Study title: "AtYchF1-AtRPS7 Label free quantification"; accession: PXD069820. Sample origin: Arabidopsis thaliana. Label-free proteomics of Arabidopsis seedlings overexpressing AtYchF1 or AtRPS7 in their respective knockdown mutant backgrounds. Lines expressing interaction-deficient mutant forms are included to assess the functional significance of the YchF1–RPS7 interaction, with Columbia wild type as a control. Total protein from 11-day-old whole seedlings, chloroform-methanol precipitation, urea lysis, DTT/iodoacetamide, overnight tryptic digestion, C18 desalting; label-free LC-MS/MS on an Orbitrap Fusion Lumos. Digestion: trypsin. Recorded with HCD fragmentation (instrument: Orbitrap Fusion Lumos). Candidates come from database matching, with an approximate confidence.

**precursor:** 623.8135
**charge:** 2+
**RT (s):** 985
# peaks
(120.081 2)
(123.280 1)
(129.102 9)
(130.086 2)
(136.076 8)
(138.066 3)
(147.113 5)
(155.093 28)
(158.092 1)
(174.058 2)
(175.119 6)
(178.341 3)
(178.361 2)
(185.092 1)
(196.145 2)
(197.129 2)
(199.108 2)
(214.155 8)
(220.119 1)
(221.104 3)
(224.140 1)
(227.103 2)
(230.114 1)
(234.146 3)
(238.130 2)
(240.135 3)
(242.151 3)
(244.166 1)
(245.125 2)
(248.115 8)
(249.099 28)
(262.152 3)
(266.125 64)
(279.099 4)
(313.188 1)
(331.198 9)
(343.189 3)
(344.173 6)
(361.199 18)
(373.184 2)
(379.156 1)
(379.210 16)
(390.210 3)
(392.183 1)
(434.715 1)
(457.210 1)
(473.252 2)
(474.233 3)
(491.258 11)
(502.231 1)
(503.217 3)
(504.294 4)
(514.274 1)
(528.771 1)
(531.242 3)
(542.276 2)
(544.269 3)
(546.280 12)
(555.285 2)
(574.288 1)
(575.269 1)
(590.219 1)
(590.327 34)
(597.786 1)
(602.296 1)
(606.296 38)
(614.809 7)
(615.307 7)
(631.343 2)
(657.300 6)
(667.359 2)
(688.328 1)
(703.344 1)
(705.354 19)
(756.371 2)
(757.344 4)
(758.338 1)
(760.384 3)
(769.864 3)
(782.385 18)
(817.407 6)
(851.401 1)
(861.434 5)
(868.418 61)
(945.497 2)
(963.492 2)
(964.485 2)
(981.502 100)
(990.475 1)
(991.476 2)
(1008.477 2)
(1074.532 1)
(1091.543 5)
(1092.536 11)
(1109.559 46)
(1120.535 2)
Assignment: HQIYDVTQSR
Conf.: very high
Formula: C53H83N17O18 | Calculated monoisotopic mass: 1245.6102 Da | Precursor error: +1.8 ppm | Backbone bonds with an ion: 9 of 9 | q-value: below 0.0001 | Residues the ladder does not order: none
Annotated peaks: 136.076 immonium Y, 158.092 y1-17, 175.119 y1, 214.155 internal-QI-28, 230.114 internal-TQ, 238.130 a2, 242.151 internal-QI, 245.125 y2-17, 248.115 b2-18, 249.099 b2-17, 262.152 y2, 266.125 b2, 279.099 internal-YD, 344.173 y6-18(2+), 361.199 b3-18, 373.184 y3-17, 379.210 b3, 390.210 y3, 392.183 internal-IYD, 434.715 y7(2+), 473.252 y4-18, 474.233 y4-17, 491.258 y4, 542.276 b4, 546.280 y9-18(2+), 555.285 y9(2+), 590.327 y5, 614.809 p-18(2+), 615.307 p-17(2+), 657.300 b5, 688.328 y6-17, 705.354 y6, 756.371 b6, 868.418 y7, 963.492 y8-18, 964.485 y8-17, 981.502 y8, 1091.543 y9-18, 1092.536 y9-17, 1109.559 y9
Probably mixed in: RAIYYDPETGKEDPSK, 3+, precursor 623.64. Ions: 147.113 y1, 234.146 y2, 331.198 y3, 504.294 b4, 575.269 y5, 667.359 b5, 760.384 y7, 782.385 b6, 861.434 y8, 990.475 y9, 1008.477 b8